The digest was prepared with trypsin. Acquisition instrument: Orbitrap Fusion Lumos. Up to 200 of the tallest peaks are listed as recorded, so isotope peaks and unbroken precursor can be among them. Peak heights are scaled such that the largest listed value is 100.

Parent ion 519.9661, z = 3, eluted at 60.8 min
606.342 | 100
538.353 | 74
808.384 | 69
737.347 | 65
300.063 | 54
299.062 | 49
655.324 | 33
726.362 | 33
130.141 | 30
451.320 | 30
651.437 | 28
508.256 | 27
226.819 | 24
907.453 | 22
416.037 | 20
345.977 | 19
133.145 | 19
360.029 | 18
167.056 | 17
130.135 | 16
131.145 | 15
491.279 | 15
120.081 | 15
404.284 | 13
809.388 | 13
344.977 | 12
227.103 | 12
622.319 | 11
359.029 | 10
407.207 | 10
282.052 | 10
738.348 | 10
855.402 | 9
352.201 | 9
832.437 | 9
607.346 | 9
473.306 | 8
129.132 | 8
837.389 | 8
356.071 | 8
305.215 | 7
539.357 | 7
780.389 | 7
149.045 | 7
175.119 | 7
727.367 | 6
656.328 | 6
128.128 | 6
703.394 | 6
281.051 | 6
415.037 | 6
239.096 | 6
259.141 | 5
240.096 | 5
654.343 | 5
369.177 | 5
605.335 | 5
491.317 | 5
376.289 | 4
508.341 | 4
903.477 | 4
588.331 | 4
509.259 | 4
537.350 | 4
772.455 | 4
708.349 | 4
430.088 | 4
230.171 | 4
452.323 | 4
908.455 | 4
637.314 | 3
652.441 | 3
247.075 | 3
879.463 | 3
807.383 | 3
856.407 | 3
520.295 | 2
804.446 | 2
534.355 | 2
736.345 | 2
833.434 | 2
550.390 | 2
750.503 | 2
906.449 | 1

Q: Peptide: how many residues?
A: Peptide length = 9 residues.

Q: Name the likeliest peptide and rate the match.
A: (tmtpro)-GEMDAVISK(tmtpro) 99%

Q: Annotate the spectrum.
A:
| m/z | ion |
|---|---|
| 538.353 | y2+ |
| 808.384 | b5+ |
| 737.347 | b4+ |
| 130.141 | tag reporter |
| 451.320 | y1+ |
| 651.437 | y3+ |
| 907.453 | b6+ |
| 133.145 | tag reporter |
| 130.135 | tag reporter |
| 131.145 | tag reporter |
| 491.279 | b2+ |
| 809.388 | b5+ isotope |
| 622.319 | b3+ |
| 738.348 | b4+ isotope |
| 129.132 | tag reporter |
| 305.215 | cleaved tag |
| 539.357 | y2+ isotope |
| 780.389 | a5+ |
| 128.128 | tag reporter |
| 452.323 | y1+ isotope |
| 908.455 | b6+ isotope |
| 652.441 | y3+ isotope |
| 879.463 | a6+ |
| 750.503 | y4+ |

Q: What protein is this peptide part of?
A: Gliding motility protein (B9G79_07330, A0A1Z3N7G1), residues 71 to 79.

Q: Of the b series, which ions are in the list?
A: b2, b3, b4, b5 and b6.

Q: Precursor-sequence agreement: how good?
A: The calculated value is m/z 519.9649, and the resulting error is +2.3 ppm.

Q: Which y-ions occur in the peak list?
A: y1, y2, y3 and y4.